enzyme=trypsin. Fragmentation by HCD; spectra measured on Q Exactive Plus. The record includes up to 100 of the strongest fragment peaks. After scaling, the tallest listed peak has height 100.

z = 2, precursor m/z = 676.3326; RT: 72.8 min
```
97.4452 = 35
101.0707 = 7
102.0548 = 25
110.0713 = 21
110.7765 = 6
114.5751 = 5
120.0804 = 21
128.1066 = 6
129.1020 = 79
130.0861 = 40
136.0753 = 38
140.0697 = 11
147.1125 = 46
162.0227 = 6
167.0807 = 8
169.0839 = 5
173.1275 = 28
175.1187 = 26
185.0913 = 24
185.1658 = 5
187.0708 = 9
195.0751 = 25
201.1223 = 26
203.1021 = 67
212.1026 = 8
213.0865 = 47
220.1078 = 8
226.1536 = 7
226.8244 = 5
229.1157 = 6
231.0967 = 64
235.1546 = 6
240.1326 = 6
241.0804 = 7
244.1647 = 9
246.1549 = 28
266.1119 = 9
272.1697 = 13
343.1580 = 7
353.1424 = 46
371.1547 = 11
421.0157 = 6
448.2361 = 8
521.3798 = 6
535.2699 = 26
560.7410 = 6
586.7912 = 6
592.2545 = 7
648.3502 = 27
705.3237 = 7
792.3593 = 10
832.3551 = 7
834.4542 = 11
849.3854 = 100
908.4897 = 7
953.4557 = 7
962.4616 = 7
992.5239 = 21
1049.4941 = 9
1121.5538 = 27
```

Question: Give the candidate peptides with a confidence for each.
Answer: {"TEEGTSVLSSVDK": 0.99}

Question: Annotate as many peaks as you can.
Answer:
mz,ion
147.1125,y1
448.2361,y4
535.2699,y5
648.3502,y6
834.4542,y8
992.5239,y10
1121.5538,y11
231.0967,b2
129.1020,y1-H2O
130.0861,y1-NH3
213.0865,b2-H2O
203.1021,a2
102.0548,imm E

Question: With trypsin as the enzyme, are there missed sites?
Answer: No.

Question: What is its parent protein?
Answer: Islet cell autoantigen 1 (Ica1, P97411), residues 315 to 327.

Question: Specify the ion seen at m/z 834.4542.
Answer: m/z: 834.4542 | Ion: y8 | Description: the last 8 residues (SVLSSVDK), charge 1+